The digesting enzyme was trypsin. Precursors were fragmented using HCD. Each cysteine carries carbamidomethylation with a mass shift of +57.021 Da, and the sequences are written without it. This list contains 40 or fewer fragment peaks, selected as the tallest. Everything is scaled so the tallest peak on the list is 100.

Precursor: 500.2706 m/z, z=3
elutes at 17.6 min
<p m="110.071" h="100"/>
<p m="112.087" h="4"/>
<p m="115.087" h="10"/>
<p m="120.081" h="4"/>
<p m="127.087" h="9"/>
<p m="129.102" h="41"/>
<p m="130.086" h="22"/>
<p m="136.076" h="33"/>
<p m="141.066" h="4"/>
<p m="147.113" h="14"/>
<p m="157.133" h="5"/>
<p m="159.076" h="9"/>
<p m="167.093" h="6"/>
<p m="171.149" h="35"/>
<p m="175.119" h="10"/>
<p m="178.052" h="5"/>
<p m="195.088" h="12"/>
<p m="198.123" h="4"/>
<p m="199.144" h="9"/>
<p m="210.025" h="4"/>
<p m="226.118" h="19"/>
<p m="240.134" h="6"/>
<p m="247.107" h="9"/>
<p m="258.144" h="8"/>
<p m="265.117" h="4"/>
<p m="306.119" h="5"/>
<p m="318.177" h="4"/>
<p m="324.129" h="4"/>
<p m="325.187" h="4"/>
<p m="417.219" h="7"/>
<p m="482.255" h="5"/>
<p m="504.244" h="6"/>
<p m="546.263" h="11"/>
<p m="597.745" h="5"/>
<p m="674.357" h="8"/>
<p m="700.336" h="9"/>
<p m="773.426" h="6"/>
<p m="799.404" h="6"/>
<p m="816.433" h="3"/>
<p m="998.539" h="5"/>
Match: no confident match
Measured neutral mass: 1497.790 Da